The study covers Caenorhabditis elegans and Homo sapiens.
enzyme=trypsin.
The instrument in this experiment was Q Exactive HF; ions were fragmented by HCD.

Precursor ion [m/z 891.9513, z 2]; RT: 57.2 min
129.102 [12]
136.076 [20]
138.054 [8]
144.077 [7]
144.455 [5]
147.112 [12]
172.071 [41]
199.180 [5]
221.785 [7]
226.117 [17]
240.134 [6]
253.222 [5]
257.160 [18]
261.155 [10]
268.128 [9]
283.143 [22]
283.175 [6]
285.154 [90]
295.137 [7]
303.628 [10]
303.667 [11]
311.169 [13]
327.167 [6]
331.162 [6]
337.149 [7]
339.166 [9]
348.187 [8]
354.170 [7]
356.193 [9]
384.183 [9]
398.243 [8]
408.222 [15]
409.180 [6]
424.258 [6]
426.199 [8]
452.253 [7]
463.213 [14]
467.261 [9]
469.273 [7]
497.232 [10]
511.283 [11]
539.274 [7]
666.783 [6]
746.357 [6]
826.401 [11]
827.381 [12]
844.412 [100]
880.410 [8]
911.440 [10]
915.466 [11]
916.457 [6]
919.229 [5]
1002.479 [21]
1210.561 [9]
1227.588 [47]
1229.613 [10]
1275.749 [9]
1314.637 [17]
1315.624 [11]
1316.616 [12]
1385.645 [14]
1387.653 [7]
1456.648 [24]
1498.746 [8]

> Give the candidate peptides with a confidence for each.
NGILASPQSAPGNLDNSK
Reliability: high

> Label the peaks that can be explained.
y1-H2O+ = 129.102, a2+ = 144.077, y1+ = 147.112, b2+ = 172.071, internal PQ = 226.117, a3+ = 257.160, b3-NH3+ = 268.128, b3+ = 285.154, y3-NH3+ = 331.162, y3+ = 348.187, b4+ = 398.243, b5-NH3+ = 452.253, y4+ = 463.213, b5+ = 469.273, internal PGNLD = 497.232, b6-NH3+ = 539.274, y8-H2O+ = 826.401, y8-NH3+ = 827.381, y8+ = 844.412, y10+ = 1002.479, y12-NH3+ = 1210.561, y12+ = 1227.588, y13+ = 1314.637, y14+ = 1385.645, y15+ = 1498.746

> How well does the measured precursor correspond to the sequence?
We calculate m/z 891.9527, so the error is -1.5 ppm.

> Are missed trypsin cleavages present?
None were missed.